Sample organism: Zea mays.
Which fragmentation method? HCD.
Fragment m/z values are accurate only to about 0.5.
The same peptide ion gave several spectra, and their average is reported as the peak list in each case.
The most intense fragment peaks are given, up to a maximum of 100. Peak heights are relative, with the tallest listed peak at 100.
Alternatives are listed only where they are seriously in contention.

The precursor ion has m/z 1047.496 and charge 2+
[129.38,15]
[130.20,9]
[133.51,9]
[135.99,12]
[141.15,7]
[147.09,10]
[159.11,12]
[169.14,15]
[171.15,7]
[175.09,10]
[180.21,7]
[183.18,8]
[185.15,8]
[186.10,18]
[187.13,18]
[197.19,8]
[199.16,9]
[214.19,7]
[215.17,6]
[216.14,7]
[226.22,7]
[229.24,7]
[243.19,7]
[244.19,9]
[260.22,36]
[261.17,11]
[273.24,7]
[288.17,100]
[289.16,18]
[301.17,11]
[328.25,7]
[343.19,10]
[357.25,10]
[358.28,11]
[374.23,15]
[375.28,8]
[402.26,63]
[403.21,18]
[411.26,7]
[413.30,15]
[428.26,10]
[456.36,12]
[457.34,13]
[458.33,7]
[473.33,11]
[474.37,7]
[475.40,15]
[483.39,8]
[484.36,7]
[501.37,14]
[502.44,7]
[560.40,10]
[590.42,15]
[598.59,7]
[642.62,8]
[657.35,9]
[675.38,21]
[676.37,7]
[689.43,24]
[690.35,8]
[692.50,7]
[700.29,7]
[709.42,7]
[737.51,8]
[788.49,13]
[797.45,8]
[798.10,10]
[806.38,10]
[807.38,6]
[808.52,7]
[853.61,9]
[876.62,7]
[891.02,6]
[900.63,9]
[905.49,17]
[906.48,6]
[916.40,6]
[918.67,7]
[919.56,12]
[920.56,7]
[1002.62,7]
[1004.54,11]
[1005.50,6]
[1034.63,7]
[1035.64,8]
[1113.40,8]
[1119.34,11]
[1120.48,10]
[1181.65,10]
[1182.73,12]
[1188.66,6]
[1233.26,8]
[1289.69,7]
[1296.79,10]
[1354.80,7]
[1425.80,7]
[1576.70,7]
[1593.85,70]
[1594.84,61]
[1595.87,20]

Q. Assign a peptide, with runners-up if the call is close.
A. TWNVPAEDFDMVVDTNIK
P(correct): 99%
Other possibilities: none

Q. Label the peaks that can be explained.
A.
  147.09 y1+
  159.11 imm W
  243.19 y2-NH3+
  260.22 y2+ or a2+
  288.17 b2+
  357.25 y3-NH3+
  374.23 a3+ or y3+
  402.26 b3+
  403.21 b3+ isotope
  457.34 y4-H2O+
  473.33 a4+
  475.40 y4+
  483.39 b4-H2O+
  501.37 b4+
  590.42 y5+
  689.43 y6+
  690.35 y6+ isotope
  788.49 y7+
  797.45 y14++
  919.56 y8+
  920.56 y8+ isotope
  1034.63 y9+
  1181.65 y10+
  1289.69 b11-NH3+
  1296.79 y11+
  1425.80 y12+
  1576.70 y14-NH3+
  1593.85 y14+
  1594.84 y14+ isotope

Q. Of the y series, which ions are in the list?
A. y1, y4, y5, y6, y7, y8, y9, y10, y11, y12 and y14.

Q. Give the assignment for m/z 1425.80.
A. The signal at m/z 1425.80 is annotated y12+: the last 12 residues (EDFDMVVDTNIK), charge 1+.

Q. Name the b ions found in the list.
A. b2, b3 and b4.

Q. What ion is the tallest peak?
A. The peak at m/z 288.17 comes from b2+, that is, the first 2 residues (TW), charge 1+.